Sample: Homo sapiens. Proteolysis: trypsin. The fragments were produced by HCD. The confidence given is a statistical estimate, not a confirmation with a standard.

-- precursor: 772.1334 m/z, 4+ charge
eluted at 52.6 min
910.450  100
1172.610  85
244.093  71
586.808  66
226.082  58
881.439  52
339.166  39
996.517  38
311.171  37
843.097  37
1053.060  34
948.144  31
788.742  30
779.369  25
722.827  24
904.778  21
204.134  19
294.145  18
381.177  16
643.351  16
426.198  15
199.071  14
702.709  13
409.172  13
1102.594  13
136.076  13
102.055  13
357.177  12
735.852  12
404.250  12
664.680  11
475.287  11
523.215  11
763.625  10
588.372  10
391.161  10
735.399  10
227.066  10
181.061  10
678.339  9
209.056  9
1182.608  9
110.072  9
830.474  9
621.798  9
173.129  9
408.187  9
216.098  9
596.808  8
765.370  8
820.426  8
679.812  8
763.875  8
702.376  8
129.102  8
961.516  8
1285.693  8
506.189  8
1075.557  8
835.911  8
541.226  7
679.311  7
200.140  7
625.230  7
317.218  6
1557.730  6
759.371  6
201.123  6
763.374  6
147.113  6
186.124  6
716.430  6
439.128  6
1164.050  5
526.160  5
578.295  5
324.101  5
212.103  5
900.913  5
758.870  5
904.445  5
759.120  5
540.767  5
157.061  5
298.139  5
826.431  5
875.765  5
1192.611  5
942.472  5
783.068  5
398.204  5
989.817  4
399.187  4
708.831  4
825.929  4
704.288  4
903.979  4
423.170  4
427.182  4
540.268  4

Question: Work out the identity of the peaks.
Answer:
y24+++ 910.450
y11 1172.610
b2 244.093
y11++ 586.808
b2-H2O 226.082
y23+++ 881.439
b3-H2O 339.166
y18++ 996.517
y22+++ 843.097
y19++ 1053.060
y25+++ 948.144
y21+++ 788.742
y2 204.134
y12++ 643.351
b4-H2O 426.198
y19+++ isotope 702.709
y20++ 1102.594
immonium Y 136.076
a1 102.055
b3 357.177
y4 404.250
y18+++ 664.680
y5 475.287
y6 588.372
y20+++ 735.399
b2-NH3 227.066
y21++ 1182.608
immonium H 110.072
y8 830.474
int. LS-CO 173.129
a2 216.098
y19+++ 702.376
y1-H2O 129.102
y9 961.516
y12 1285.693
y10 1075.557
b5-H2O 541.226
y3 317.218
int. LS 201.123
y1 147.113
y2-H2O 186.124
y7 716.430
int. DYC[Carbamidomethyl] 439.128
int. SDYC[Carbamidomethyl] 526.160
y11-NH3++ 578.295
int. YC[Carbamidomethyl] 324.101
int. PN 212.103
b15++ 900.913
y15++ isotope 826.431
y15++ 825.929
b6-H2O 704.288
y16++ 903.979
int. YC[Carbamidomethyl]V 423.170
b4-NH3 427.182

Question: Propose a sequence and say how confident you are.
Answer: ENLSDYC[Carbamidomethyl]VLGQRPMHLPNMNQLASLGK
Certainty: 99%

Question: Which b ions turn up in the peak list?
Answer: b2, b3 and b15.

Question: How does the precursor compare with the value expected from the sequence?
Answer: Theory gives m/z 772.1309; the error is then +3.3 ppm.